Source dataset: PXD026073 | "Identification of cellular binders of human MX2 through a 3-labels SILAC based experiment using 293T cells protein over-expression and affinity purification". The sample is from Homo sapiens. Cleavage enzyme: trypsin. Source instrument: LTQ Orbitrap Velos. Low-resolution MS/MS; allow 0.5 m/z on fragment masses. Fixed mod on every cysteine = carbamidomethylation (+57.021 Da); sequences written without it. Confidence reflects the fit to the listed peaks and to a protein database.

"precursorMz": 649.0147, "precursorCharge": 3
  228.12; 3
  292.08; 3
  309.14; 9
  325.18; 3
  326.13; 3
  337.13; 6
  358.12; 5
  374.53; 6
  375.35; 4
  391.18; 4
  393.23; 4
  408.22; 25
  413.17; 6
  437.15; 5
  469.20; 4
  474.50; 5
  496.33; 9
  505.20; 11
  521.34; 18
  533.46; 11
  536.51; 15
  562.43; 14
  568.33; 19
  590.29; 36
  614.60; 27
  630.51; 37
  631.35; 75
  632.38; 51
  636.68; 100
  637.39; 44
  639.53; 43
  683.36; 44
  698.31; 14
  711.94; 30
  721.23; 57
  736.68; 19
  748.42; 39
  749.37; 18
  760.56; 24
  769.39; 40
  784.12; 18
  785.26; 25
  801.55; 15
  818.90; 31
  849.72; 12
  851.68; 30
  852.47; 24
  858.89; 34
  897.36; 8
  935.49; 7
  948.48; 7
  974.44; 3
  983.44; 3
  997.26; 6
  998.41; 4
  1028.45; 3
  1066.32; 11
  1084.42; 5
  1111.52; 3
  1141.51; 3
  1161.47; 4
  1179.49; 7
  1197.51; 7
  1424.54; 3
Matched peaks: 631.35 = y5-H2O, 769.39 = b13++, 748.42 = y6, 590.29 = b10-H2O++, 858.89 = y14++, 818.90 = b14++, 711.94 = y12++, 785.26 = y13++, 408.22 = y3, 760.56 = b13-H2O++, 749.37 = y6 isotope, 521.34 = y4, 505.20 = b4-H2O, 309.14 = y2, 1179.49 = b10-H2O, 948.48 = y8, 1197.51 = b10, 997.26 = b8, 358.12 = b3-H2O, 1084.42 = b9, 391.18 = y3-NH3, 998.41 = b8 isotope, 1424.54 = b12, 325.18 = y5++, 292.08 = y2-NH3
Interpretation: EVFFMNTQSIVQLVQR[+6.0201]
Probability correct: 0.99
Mods: a heavy SILAC label on R16; Formula: C81[13C]6H139N23O25S; Monoisotopic mass: 1944.0234 Da; Protein: Acetyl-CoA carboxylase 1 (ACACA, Q13085); Residues: 959-974; Observed mass: 1944.022 Da